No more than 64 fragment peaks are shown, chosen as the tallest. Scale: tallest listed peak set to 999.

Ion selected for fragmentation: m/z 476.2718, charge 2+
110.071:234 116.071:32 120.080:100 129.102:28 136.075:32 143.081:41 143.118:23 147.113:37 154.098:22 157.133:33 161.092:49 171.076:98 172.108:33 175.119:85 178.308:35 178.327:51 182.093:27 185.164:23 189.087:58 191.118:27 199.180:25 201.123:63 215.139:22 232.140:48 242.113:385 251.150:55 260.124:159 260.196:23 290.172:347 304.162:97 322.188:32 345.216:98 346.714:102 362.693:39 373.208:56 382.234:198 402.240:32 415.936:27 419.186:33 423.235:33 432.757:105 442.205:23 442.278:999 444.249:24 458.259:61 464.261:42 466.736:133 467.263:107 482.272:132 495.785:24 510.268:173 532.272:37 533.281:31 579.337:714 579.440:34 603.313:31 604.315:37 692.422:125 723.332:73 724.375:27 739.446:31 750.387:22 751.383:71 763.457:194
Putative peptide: STAIHPIGR
Reliability: high, 99%
PTMs: none
Chemical formula: C41H70N14O12
Calculated monoisotopic mass: 950.5298 Da
Error: -0.8 ppm
Matched intensity: 76%
Bonds covered: 8 of 8
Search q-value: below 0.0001
Neutral mass: 950.529 Da
Fragment ions:
- 175.119: y1+
- 232.140: y2+
- 442.278: y4+
- 579.337: y5+
- 290.172: y5++
- 692.422: y6+
- 346.714: y6++
- 763.457: y7+
- 382.234: y7++
- 432.757: y8++
- 189.087: b2+
- 260.124: b3+
- 373.208: b4+
- 510.268: b5+
- 304.162: b6++
- 171.076: b2-H2O+
- 242.113: b3-H2O+
- 161.092: a2+
- 345.216: a4+
- 482.272: a5+
- 467.263: precursor-H2O++
- 251.150: internal IH
- 322.188: internal AIH
- 423.235: internal TAIH
- 110.071: Imm-H

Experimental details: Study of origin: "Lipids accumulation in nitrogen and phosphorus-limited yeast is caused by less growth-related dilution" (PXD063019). Organisms in this study: Yarrowia lipolytica and Rhodotorula toruloides. Sample details: strain: IFO0880; material: cells; method: label-free data-dependent acquisition, Orbitrap Fusion Lumos. The proteins underwent trypsin digestion. Frag. method: HCD.